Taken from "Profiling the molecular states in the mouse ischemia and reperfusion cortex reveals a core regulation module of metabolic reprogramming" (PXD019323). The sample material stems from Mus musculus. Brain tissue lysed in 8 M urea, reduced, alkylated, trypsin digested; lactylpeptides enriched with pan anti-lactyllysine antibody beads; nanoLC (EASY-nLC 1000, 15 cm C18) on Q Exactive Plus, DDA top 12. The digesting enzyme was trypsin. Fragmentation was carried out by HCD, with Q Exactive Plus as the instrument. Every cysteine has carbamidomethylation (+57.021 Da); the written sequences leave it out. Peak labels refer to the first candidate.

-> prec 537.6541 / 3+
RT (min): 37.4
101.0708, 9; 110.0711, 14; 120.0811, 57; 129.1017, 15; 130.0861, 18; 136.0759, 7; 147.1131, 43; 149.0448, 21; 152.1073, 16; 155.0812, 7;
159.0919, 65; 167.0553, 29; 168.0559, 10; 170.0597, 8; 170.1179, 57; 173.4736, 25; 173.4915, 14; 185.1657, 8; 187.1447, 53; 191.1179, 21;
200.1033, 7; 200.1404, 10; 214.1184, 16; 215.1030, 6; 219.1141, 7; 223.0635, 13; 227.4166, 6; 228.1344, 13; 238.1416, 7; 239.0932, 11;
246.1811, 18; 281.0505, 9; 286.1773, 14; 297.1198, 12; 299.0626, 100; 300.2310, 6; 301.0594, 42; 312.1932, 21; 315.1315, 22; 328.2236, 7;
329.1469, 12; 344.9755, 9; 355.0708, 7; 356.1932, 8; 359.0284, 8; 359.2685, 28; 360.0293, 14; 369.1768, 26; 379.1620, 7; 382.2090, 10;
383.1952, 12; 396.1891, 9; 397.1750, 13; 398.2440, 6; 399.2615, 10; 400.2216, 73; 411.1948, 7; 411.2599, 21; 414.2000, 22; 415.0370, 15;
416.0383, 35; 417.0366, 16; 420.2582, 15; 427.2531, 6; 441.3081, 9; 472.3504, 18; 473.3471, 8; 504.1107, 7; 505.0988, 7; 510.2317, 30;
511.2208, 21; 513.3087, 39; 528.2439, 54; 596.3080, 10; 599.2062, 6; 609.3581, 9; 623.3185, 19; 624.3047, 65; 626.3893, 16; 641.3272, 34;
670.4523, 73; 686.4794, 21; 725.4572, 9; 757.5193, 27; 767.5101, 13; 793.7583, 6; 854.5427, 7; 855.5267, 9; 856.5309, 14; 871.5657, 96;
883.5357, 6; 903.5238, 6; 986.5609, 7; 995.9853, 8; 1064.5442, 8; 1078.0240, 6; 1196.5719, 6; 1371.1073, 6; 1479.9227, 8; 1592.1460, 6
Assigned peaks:
- 101.07: a1+
- 129.10: y1-H2O+
- 130.09: y1-NH3+
- 147.11: y1+
- 200.10: b2+
- 246.18: y2+
- 297.12: b3-H2O+
- 315.13: b3+
- 329.15: DVN internal
- 359.27: y3+
- 396.19: b4-H2O+
- 397.18: b4-NH3+
- 398.24: LVNA internal
- 399.26: AK[hydroxyisobutyryl]L internal
- 400.22: NAK[hydroxyisobutyryl] internal
- 414.20: b4+
- 441.31: K[hydroxyisobutyryl]LL internal
- 472.35: y4+
- 510.23: b5-H2O+
- 511.22: b5-NH3+
- 528.24: b5+
- 623.32: b6-H2O+
- 624.30: b6-NH3+
- 641.33: b6+
- 686.48: y5+
- 757.52: y6+
- 854.54: y7-NH3+
- 871.57: y7+
Sequence: QADVNLVNAK[hydroxyisobutyryl]LLVK
Estimated confidence: fairly confident
Modified residues: hydroxyisobutyrylation on K10
Molecular formula: C72H127N19O22
Explained intensity: 37%
Species: Mus musculus
Residues whose order the peaks leave open: Q1-A2